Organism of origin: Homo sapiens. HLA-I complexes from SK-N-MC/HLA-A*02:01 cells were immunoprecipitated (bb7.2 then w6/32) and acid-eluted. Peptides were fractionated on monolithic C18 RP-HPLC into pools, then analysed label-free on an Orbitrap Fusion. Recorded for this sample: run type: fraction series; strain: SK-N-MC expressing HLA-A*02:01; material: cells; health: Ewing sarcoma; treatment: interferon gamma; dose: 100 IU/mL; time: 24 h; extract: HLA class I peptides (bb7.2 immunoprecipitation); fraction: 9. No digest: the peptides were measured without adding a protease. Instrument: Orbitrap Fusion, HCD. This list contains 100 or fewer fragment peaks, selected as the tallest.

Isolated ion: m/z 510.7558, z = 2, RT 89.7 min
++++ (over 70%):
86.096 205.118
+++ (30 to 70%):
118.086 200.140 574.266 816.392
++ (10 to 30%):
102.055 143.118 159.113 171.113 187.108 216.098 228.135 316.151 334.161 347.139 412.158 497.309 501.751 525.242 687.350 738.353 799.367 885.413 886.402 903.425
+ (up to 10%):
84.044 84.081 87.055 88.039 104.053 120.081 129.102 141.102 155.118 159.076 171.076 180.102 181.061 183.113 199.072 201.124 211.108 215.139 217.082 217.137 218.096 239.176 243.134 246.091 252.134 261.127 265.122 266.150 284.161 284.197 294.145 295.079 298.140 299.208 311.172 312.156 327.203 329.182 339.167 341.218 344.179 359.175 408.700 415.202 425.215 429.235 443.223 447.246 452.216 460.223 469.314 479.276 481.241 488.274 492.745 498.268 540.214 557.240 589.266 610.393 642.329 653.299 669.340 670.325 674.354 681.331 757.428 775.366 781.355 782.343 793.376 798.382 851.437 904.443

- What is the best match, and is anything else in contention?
  NLTNMLESV 0.99

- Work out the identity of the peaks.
  205.12 = y2, 86.10 = imm(L/I), 118.09 = y1, 200.14 = a2, 816.39 = b7, 574.27 = b5, 228.14 = b2, 799.37 = b7-NH3, 687.35 = b6, 216.10 = internal TN, 903.43 = b8, 334.16 = y3, 102.06 = imm(E), 347.14 = internal TNM, 885.41 = b8-H2O, 316.15 = y3-H2O, 886.40 = b8-NH3, 187.11 = y2-H2O, 501.75 = p-H2O++, 670.33 = b6-NH3, 311.17 = b3-H2O, 557.24 = b5-NH3, 104.05 = imm(M), 447.25 = y4, 84.04 = imm(E-H2O), 793.38 = y7, 243.13 = internal LE, 329.18 = b3, 775.37 = y7-H2O, 425.22 = b4-H2O, 443.22 = b4, 798.38 = b7-H2O, 87.06 = a1, 199.07 = internal ES-H2O, 246.09 = internal NM, 460.22 = internal LTNM, 359.18 = internal NML, 215.14 = internal LT, 669.34 = b6-H2O, 312.16 = b3-NH3, 218.10 = internal NM-CO, 429.24 = y4-H2O, 211.11 = b2-NH3, 217.08 = internal ES

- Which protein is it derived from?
  Retrotransposon Gag-like protein 6 (RTL6, Q6ICC9), residues 52 to 60.

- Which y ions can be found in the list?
  y1, y2, y3, y4 and y7.

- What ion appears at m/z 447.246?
  m/z 447.246 is identified as y4, representing the last 4 residues (LESV), charge 1+.